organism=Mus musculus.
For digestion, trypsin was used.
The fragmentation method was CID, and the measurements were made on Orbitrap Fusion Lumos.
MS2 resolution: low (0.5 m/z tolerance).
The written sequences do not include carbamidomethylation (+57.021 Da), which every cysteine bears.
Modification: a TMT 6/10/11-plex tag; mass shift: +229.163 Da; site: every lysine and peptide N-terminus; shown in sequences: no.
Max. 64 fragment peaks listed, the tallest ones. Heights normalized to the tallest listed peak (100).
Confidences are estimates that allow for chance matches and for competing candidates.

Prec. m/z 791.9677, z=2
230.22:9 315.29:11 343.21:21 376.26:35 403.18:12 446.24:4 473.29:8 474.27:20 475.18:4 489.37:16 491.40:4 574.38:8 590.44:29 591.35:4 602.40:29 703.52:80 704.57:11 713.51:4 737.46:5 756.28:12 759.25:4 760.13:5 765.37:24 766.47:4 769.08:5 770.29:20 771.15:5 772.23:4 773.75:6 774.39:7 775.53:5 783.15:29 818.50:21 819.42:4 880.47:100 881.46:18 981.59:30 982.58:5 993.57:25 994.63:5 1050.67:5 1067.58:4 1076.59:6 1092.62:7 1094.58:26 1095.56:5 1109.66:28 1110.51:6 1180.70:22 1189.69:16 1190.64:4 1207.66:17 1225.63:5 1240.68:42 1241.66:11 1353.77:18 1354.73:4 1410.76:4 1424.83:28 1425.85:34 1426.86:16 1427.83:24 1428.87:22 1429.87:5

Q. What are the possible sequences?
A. LMQYDITIK (secure)

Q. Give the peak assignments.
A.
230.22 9 unknown
315.29 11 a1
343.21 21 b1
376.26 35 y1
403.18 12 unknown
446.24 4 a2
473.29 8 unknown
474.27 20 b2
475.18 4 b2 13C
489.37 16 y2
491.40 4 y6++
574.38 8 a3
590.44 29 y3
591.35 4 y3 13C
602.40 29 b3
703.52 80 y4
704.57 11 y4 13C
713.51 4 unknown
737.46 5 a4
756.28 12 unknown
759.25 4 unknown
760.13 5 unknown
765.37 24 b4
766.47 4 b4 13C
769.08 5 unknown
770.29 20 unknown
771.15 5 unknown
772.23 4 unknown
773.75 6 unknown
774.39 7 unknown
775.53 5 unknown
783.15 29 p-H2O++
818.50 21 y5
819.42 4 y5 13C
880.47 100 b5
881.46 18 b5 13C
981.59 30 y6
982.58 5 y6 13C
993.57 25 b6
994.63 5 b6 13C
1050.67 5 unknown
1067.58 4 unknown
1076.59 6 b7-H2O
1092.62 7 y7-NH3
1094.58 26 b7
1095.56 5 b7 13C
1109.66 28 y7
1110.51 6 y7 13C
1180.70 22 unknown
1189.69 16 b8-H2O
1190.64 4 unknown
1207.66 17 b8
1225.63 5 unknown
1240.68 42 y8
1241.66 11 y8 13C
1353.77 18 unknown
1354.73 4 unknown
1410.76 4 unknown
1424.83 28 unknown
1425.85 34 unknown
1426.86 16 unknown
1427.83 24 unknown
1428.87 22 unknown
1429.87 5 unknown

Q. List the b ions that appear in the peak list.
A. b1, b2, b3, b4, b5, b6, b7 and b8.

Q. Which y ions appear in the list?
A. y1, y2, y3, y4, y5, y6, y7 and y8.